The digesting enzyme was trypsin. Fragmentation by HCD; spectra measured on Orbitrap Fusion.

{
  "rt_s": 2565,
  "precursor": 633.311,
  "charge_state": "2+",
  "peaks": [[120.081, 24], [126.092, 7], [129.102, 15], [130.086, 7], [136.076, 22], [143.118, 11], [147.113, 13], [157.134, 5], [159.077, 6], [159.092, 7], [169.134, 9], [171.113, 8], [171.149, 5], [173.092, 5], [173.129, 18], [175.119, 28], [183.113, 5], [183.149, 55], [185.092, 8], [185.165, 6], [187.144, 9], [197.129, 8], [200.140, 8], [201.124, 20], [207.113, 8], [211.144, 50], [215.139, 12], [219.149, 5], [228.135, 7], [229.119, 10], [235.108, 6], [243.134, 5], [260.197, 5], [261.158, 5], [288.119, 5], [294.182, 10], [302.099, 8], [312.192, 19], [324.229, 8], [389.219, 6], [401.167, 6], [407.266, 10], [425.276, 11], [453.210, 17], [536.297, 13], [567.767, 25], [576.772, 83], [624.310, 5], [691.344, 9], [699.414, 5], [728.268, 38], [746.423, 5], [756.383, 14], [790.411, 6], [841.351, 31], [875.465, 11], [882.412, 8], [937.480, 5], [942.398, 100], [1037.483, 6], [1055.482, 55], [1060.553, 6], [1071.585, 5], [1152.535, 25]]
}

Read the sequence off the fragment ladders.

Precursor m/z 633.311, charge 2+, neutral mass 1264.607 Da.

y ladder (C-terminus first), start = water + proton (19.018):
y1 175.119: +156.101 = R
y3 453.210: +278.091 = maybe D + Y, or F + M, or M + M(+15.99); order not shown
y5 728.268: +275.058 = maybe C(+57.02) + D; order not shown
y6 841.351: +113.083 = L/I
y7 942.398: +101.047 = T
y8 1055.482: +113.084 = L/I
y9 1152.535: +97.053 = P
Last y ion to MH+: 113.08 = L/I

b series (read from the N-terminus; start 1.007, a proton):
b2 211.144: +210.137 = maybe L/I + P; order not shown
b3 324.229: +113.085 = L/I
b4 425.276: +101.047 = T

Together the steps give LPLTL<275.058><278.091>R, with each open stretch written as its mass. Each L may be isoleucine.

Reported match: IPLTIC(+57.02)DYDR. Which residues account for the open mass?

- C(+57.02)D: calculated 275.058, observed 275.058
- YD: calculated 278.090, observed 278.091
The whole peptide comes to 1264.612 Da, against 1264.607 measured.

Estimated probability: 0.99
Interpreted peaks: 175.119 (y1), 453.210 (y3), 728.268 (y5), 841.351 (y6), 942.398 (y7), 1055.482 (y8), 1152.535 (y9), 576.772 (y9++), 211.144 (b2), 324.229 (b3), 425.276 (b4), 1037.483 (y8-H2O), 567.767 (y9-H2O++), 407.266 (b4-H2O), 183.149 (a2), 624.310 (precursor-H2O++), 187.144 (internal-LT-CO), 197.129 (internal-LT-H2O), 215.139 (internal-LT), 294.182 (internal-PLT-H2O), 312.192 (internal-PLT), 136.076 (imm(Y))